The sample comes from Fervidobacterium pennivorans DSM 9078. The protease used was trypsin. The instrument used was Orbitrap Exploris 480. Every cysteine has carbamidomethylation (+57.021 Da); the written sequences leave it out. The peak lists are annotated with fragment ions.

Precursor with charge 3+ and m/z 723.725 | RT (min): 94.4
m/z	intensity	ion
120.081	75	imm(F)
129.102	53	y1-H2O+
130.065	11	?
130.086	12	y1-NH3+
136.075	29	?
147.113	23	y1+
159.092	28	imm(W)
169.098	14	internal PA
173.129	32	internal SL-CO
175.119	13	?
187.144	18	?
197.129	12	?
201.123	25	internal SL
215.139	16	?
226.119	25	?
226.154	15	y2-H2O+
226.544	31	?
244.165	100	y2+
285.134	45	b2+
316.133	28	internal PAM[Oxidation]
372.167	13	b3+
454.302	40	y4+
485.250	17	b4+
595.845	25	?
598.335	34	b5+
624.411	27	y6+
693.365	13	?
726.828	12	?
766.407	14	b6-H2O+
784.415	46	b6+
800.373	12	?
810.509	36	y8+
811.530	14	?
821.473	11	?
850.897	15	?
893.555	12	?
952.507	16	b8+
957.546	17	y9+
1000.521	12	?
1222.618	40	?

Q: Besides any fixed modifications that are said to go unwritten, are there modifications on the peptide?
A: The answer is yes: oxidation on M9 and oxidation on M11.

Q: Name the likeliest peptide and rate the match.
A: FHSLIWPAM[Oxidation]LM[Oxidation]SVGLPLPK
Match probability: 99%

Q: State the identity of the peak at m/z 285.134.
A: Peak m/z 285.134 -> b2+: the first 2 residues (FH), charge 1+.

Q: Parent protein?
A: Methionine--tRNA ligase (metG, H9UC66), residues 267 to 285.

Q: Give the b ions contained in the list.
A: b2, b3, b4, b5, b6 and b8.

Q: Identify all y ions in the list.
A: y1, y2, y4, y6, y8 and y9.